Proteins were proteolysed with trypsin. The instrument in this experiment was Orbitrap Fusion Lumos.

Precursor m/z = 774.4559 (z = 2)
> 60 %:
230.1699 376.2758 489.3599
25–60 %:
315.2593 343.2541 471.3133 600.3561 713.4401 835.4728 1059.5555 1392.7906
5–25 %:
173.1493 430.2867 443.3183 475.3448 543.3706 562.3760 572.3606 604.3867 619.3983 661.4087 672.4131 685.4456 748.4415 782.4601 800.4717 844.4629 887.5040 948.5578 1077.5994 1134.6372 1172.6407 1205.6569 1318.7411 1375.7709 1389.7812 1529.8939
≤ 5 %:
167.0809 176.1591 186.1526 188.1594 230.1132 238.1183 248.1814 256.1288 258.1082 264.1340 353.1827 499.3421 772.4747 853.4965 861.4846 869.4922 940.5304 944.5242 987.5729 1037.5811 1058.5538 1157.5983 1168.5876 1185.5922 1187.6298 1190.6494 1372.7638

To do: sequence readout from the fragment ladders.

Neutral precursor mass: 1546.897 Da, from m/z 774.4559 at charge 2+.

y ions in order from the C-terminus, measured from water plus a proton (19.018):
y1 376.2758: +357.2580 = K(+229.16)
y2 489.3599: +113.0841 = L/I
y3 604.3867: +115.0268 = D
y4 661.4087: +57.0220 = G
y5 748.4415: +87.0328 = S
y6 835.4728: +87.0313 = S
y7 948.5578: +113.0850 = L/I
y8 1077.5994: +129.0416 = E
y9 1205.6569: +128.0575 = Q
End of the y ladder to MH+: 342.25 = L/I with the terminal +229.16

Starting from a proton (1.007), the b series reads from the N-terminus:
b1 343.2541: +342.2468 = L/I with the terminal +229.16
b2 471.3133: +128.0592 = Q
b3 600.3561: +129.0428 = E
b4 713.4401: +113.0840 = L/I
b5 800.4717: +87.0316 = S
b6 887.5040: +87.0323 = S
b7 944.5242: +57.0202 = G
b8 1059.5555: +115.0313 = D
b9 1172.6407: +113.0852 = L/I
Last b -> MH+ - H2O (whole peptide): 357.25 = K(+229.16)

We match the spectrum to [+229.1629]-LQELSSGDLK[+229.1629], calculated mass 1546.897 Da. Note that the steps do not separate L from I.

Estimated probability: 99%
Peak assignments: int QE-CO at 230.1132; cleaved tag at 230.1699; int QE at 258.1082; a1 at 315.2593; b1 at 343.2541; y1 at 376.2758; a2 at 443.3183; b2 at 471.3133; y2 at 489.3599; a3 at 572.3606; b3 at 600.3561; y3 at 604.3867; y4 at 661.4087; a4 at 685.4456; b4 at 713.4401; y5 at 748.4415; a5 at 772.4747; b5-H2O at 782.4601; b5 at 800.4717; y6 at 835.4728; b6-H2O at 869.4922; b6 at 887.5040; b7 at 944.5242; y7 at 948.5578; b8 at 1059.5555; y8 at 1077.5994; b9 at 1172.6407; y9 at 1205.6569